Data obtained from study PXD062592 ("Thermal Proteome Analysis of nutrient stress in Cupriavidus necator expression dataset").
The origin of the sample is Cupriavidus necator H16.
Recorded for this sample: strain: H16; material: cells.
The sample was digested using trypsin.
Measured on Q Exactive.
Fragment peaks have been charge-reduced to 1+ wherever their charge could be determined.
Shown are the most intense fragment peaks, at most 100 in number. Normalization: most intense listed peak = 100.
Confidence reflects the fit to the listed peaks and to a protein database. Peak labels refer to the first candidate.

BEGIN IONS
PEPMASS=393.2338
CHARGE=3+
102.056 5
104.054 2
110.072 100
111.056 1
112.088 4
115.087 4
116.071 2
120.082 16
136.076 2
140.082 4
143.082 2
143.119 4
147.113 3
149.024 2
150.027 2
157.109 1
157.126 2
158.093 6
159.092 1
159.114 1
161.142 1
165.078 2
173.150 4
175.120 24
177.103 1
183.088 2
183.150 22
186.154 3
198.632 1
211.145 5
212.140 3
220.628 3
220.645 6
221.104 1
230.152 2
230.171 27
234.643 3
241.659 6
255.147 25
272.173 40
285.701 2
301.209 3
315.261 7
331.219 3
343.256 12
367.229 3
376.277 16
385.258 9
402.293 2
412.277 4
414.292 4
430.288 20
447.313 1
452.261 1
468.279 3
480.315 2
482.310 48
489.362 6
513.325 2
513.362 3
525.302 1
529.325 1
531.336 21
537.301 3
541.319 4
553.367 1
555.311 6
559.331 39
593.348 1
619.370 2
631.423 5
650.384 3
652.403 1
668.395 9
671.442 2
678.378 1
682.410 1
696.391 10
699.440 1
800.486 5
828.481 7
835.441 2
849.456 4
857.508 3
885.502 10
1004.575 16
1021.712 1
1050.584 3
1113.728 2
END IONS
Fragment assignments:
| m/z | ion |
|---|---|
| 175.120 | y1 +R |
| 272.173 | y2 +P |
| 385.258 | y3 +I |
| 482.310 | y4 +P |
| 241.659 | y4 2+ |
| 619.370 | y5 +H |
| 835.441 | y7 +SE |
| 343.256 | b1 +[+229.1629]-I |
| 430.288 | b2 +S |
| 559.331 | b3 +E |
| 696.391 | b4 +H |
| 157.109 | y1-H2O |
| 158.093 | y1-NH3 |
| 255.147 | y2-NH3 |
| 412.277 | b2-H2O |
| 541.319 | b3-H2O |
| 678.378 | b4-H2O |
| 315.261 | a1 |
| 402.293 | a2 |
| 531.336 | a3 |
| 668.395 | a4 |
| 183.150 | int(PI-CO) |
| 211.145 | int(PI) |
| 102.056 | imm(E) |
| 110.072 | imm(H) |
| 112.088 | imm(R-NH3) |
| 230.171 | cleaved tag |
Candidate sequences: {"[+229.1629]-ISEHPIPR": 0.99}
Mods: a TMT 6/10/11-plex tag on the N-terminus
Mass error: -1.9 ppm
Share of listed intensity explained: 69%
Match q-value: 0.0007
Order not shown by the fragments: none